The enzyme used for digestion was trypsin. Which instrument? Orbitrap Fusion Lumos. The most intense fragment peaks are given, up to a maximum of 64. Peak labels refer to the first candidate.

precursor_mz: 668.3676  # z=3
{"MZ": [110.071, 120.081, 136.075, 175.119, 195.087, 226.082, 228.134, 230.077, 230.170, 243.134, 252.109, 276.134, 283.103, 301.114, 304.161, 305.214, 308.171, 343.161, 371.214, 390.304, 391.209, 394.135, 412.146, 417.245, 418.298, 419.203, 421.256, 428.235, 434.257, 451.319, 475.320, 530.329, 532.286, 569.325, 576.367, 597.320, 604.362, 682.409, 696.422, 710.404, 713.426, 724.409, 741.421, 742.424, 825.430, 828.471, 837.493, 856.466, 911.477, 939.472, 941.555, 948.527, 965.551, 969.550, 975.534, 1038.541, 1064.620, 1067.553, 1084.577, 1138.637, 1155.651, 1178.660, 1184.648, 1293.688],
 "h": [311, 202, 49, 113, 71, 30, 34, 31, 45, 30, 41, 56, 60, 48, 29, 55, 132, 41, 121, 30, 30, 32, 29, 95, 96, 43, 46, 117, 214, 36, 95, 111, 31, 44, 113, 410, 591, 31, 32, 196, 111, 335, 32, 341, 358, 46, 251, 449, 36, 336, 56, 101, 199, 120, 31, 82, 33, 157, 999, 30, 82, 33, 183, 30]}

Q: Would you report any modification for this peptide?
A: Yes: a TMTpro tag on the N-terminus.

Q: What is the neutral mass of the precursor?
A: 2002.081 Da, where the mass equals 3 times (m/z − 1.00728).

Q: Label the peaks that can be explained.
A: immonium H = 110.071 | immonium Y = 136.075 | y1 = 175.119 | GH internal = 195.087 | VQ internal = 228.134 | DN internal = 230.077 | LE internal = 243.134 | y2 = 304.161 | cleaved tag = 305.214 | LGH internal = 308.171 | LDN internal = 343.161 | y3 = 417.245 | LGHI internal = 421.256 | b1 = 434.257 | y4 = 530.329 | a2 = 569.325 | b2 = 597.320 | a3 = 682.409 | b3 = 710.404 | y6 = 724.409 | b4 = 825.430 | y7 = 837.493 | a5 = 911.477 | b5 = 939.472 | y8-NH3 = 948.527 | y8 = 965.551 | b6 = 1038.541 | y9 = 1064.620 | y10 = 1178.660 | y11 = 1293.688

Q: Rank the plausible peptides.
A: [TMTpro]-EYLDNVQLGHILER
Probability correct: 0.99
Alternative assignments: none

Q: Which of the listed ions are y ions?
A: y1, y2, y3, y4, y6, y7, y8, y9, y10 and y11.

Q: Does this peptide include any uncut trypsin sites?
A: No missed sites.

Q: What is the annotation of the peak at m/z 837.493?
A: For m/z 837.493, the assignment is y7: the last 7 residues (LGHILER), charge 1+.

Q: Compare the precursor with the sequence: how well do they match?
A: Error in ppm: +0.1 (calculated m/z 668.3676).